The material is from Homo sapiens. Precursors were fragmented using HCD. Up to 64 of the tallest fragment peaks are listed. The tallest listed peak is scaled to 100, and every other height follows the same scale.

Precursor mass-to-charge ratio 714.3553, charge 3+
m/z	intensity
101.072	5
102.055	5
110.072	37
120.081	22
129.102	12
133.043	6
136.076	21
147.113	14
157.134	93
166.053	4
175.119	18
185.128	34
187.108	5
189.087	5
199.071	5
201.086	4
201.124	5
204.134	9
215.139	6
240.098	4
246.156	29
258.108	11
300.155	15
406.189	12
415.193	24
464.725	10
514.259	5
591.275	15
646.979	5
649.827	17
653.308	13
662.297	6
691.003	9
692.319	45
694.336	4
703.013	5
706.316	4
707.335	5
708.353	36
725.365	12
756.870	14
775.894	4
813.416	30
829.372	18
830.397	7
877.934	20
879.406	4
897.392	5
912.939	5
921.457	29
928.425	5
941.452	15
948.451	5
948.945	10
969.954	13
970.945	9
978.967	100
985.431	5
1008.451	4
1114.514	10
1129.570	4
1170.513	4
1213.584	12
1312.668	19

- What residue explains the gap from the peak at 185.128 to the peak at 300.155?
  Here the gap is 115.027, a match for aspartate (D) with its residue mass of 115.027.

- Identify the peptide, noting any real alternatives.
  {"AIDSELVDRDVVHTSEEAR": "firm"}

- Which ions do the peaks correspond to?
  m/z 102.055: imm E
m/z 110.072: imm H
m/z 157.134: a2+
m/z 175.119: y1+
m/z 185.128: b2+
m/z 189.087: int(TS)
m/z 201.086: int(EA)
m/z 246.156: y2+
m/z 300.155: b3+
m/z 406.189: y7-H2O++
m/z 415.193: y7++
m/z 464.725: y8++
m/z 514.259: y9++
m/z 591.275: y5+
m/z 649.827: y11++
m/z 692.319: y6+
m/z 707.335: y12++
m/z 708.353: precursor-H2O+++
m/z 725.365: b13++
m/z 756.870: y13++
m/z 775.894: b14++
m/z 813.416: y14++
m/z 829.372: y7+
m/z 877.934: y15++
m/z 912.939: y16-NH3++
m/z 921.457: y16++
m/z 948.451: b17++
m/z 948.945: b17++ isotope
m/z 969.954: y17-H2O++
m/z 978.967: y17++
m/z 1312.668: b12+

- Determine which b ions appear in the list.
  b2, b3, b12, b13, b14 and b17.

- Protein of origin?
  Exportin-T (XPOT, O43592), residues 148 to 166.

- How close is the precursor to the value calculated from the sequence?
  theoretical_mz=714.3538; error=+2.1 ppm.

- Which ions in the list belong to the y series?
  y1, y2, y5, y6, y7, y8, y9, y11, y12, y13, y14, y15, y16 and y17.